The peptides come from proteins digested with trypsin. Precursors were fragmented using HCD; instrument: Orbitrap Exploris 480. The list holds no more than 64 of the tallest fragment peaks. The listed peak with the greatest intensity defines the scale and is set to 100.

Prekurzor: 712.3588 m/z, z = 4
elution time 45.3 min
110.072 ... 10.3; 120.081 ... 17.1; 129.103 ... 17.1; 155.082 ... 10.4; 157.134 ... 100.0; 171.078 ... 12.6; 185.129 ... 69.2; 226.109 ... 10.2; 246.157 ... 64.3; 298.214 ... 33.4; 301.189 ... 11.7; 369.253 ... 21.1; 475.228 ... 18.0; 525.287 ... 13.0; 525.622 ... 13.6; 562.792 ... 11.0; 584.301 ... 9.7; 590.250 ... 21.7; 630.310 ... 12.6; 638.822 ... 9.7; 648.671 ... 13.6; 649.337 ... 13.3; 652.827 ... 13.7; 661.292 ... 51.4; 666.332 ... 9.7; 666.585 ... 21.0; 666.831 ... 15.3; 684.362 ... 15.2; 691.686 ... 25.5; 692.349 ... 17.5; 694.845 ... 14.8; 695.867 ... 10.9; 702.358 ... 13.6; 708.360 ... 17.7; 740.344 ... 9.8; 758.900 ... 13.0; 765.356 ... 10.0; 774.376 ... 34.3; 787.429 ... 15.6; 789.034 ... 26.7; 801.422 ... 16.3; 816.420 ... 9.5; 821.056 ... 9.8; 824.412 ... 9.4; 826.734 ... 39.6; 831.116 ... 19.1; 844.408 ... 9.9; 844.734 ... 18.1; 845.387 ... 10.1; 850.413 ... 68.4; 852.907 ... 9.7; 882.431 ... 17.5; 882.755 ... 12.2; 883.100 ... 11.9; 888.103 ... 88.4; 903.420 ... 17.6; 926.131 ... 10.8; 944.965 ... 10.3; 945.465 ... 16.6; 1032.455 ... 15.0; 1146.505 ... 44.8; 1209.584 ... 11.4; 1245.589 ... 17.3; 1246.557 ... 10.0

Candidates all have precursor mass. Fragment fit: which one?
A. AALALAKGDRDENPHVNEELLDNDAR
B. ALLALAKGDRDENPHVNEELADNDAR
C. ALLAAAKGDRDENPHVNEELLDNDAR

B

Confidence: confident, 99%
Identified fragments: 110.072 imm. H; 157.134 a2; 185.129 b2; 246.157 y2; 298.214 b3; 369.253 b4; 475.228 y4; 590.250 y5; 648.671 b18^3; 661.292 y6; 666.332 y24^4; 666.585 y24^4 iso1; 666.831 y24^4 iso2; 691.686 b19^3; 740.344 y13^2; 765.356 y20^3; 774.376 y7; 789.034 y21^3; 801.422 b15^2; 826.734 y22^3; 850.413 y23^3; 888.103 y24^3; 903.420 y8; 1032.455 y9; 1146.505 y10; 1245.589 y11